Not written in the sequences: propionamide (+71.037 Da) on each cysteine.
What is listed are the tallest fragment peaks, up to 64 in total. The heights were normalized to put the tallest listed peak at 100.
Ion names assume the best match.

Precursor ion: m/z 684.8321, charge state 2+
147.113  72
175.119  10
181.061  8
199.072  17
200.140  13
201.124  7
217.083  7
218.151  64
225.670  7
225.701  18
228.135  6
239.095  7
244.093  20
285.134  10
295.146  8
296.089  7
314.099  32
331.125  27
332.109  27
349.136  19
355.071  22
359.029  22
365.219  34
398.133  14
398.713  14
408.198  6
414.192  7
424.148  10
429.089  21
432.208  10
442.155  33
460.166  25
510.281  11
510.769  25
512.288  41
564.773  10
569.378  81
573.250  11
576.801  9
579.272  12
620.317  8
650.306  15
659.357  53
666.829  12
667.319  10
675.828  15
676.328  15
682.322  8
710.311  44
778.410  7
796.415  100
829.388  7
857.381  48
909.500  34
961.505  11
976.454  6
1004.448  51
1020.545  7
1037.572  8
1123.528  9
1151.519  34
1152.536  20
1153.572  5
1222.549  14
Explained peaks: 147.113 = y1 +K, 218.151 = y2 +A, 365.219 = y3 +F, 512.288 = y4 +F, 659.357 = y5 +F, 796.415 = y6 +H, 398.713 = y6^2, 909.500 = y7 +I, 576.801 = y9^2 +DQ, 620.317 = y10^2 +S, 217.083 = b2 +(fo)-TS, 332.109 = b3 +D, 460.166 = b4 +Q, 573.250 = b5 +I, 710.311 = b6 +H, 857.381 = b7 +F, 1004.448 = b8 +F, 1151.519 = b9 +F, 1222.549 = b10 +A, 200.140 = y2-H2O, 201.124 = y2-NH3, 510.769 = y8-NH3^2, 199.072 = b2-H2O, 314.099 = b3-H2O, 442.155 = b4-H2O, 829.388 = a7, 976.454 = a8, 1123.528 = a9, 675.828 = precursor-H2O^2, 676.328 = precursor-NH3^2, 244.093 = internal-DQ, 285.134 = internal-HF, 295.146 = internal-FF, 331.125 = internal-SDQ, 432.208 = internal-HFF, 579.272 = internal-HFFF
Candidate sequences:
1. (fo)-TSDQIHFFFAK (0.90)
Formula: C65H89N15O18; Precursor error: -1.0 ppm; Cleavages seen: 10 of 10; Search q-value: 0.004; Neutral mass: 1367.650 Da

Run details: This sample is of Mus musculus origin. The study asks how small extracellular vesicles (exosomes) secreted by C2C12 muscle cells differ between cell states: proliferating myoblasts, quiescent (G0) myoblasts and differentiated myotubes. Exosomes were purified by ultracentrifugation and profiled by LC-MS/MS proteomics. Exosome pellets from ultracentrifugation, lysed, 50 µg run on SDS-PAGE, lanes cut into 10 slices, reduced, alkylated, in-gel trypsin digest, C18 tip desalting; nanoLC on PepMap C18 25 cm column, 60 min gradient, Orbitrap Exploris 240. Digest: trypsin. Fragmentation by HCD; spectra measured on Orbitrap Exploris 240.